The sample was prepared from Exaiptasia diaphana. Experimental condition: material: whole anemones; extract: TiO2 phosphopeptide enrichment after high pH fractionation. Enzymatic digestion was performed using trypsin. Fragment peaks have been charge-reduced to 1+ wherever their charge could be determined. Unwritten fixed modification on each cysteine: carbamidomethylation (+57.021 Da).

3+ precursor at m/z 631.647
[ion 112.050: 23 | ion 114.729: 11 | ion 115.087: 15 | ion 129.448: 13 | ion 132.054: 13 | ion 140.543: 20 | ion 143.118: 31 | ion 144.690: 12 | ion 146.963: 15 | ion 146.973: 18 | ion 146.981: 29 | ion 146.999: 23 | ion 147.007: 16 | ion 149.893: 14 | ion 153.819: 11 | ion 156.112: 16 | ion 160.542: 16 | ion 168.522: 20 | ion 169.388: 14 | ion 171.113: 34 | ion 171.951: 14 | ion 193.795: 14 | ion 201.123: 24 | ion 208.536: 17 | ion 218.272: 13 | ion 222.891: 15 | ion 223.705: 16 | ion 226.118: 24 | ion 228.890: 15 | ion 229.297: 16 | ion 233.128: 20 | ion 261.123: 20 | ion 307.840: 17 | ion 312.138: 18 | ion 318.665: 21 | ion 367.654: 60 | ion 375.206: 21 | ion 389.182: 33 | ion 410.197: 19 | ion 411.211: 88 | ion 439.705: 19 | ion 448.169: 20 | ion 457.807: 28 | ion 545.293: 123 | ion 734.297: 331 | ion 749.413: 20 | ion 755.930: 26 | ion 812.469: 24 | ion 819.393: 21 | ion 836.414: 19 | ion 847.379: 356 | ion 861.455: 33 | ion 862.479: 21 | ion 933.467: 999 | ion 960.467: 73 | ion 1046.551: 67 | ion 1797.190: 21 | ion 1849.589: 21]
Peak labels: [(933.467, "y8"), (847.379, "b7"), (734.297, "b6"), (545.293, "y5"), (411.211, "b4-H3PO4"), (960.467, "b8"), (1046.551, "y9"), (367.654, "b6²⁺"), (389.182, "int PYQ"), (201.123, "y2-NH3"), (226.118, "int PQ"), (375.206, "b7-H3PO4²⁺"), (318.665, "b6-H3PO4²⁺"), (819.393, "y7-NH3"), (233.128, "int PY-CO"), (261.123, "int PY"), (410.197, "y7-NH3²⁺"), (836.414, "y7")]
Proposed sequence: RNS(ph)APQILPYQPTEAK
Confidence: 0.90
Modified residues: phosphorylation on S3
Calculated monoisotopic mass: 1891.9193 Da
Matched intensity: 76%
Cleavages seen: 5 of 15
Neutral mass: 1891.919 Da